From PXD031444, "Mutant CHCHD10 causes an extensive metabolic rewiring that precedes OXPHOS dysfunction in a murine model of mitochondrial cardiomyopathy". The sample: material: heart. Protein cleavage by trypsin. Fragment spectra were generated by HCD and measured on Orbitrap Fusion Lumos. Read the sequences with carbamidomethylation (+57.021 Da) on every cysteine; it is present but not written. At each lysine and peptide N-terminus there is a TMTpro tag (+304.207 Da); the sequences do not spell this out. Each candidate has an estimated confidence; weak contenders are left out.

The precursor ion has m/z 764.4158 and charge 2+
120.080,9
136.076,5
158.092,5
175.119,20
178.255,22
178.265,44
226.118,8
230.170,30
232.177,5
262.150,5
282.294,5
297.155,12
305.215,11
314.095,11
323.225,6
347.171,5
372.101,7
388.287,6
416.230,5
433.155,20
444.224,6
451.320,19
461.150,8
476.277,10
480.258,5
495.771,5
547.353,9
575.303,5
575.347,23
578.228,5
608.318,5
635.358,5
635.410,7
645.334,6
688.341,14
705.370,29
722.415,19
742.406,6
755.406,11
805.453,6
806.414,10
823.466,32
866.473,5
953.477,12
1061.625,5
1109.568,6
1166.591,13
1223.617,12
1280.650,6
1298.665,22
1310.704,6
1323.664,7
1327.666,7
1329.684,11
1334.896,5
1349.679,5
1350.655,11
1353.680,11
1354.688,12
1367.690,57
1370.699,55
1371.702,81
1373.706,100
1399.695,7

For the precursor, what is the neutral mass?
Applying (m/z − 1.00728) × 2 yields 1526.817 Da.

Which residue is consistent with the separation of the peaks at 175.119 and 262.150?
They sit 87.031 apart, and that matches serine (S) (residue mass 87.032).

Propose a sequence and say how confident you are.
  GGGVFTPGAAFSR (confidence 99%)

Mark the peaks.
b6+ 823.466, y7+ 705.370, b4+ 575.347, y1+ 175.119, b5+ 722.415, y7-NH3+ 688.341, y12+ 1166.591, int. PGAA 297.155, y9+ 953.477, precursor-H2O++ 755.406, whole tag 305.215, b3+ 476.277, y8+ 806.414, immonium F 120.080, a4+ 547.353, int. PGA 226.118, int. PGAAF 444.224, y11+ 1109.568, b6-H2O+ 805.453, y2+ 262.150, int. GAAF 347.171, y4+ 480.258, y1-NH3+ 158.092, y6+ 608.318

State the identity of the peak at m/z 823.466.
The annotation at m/z 823.466 is b6+, which stands for the first 6 residues (GGGVFT), charge 1+.

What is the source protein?
Saccharopine dehydrogenase-like oxidoreductase (Sccpdh, Q8R127), residues 395 to 407.

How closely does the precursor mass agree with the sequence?
m/z (calc) = 764.4156; error = +0.3 ppm.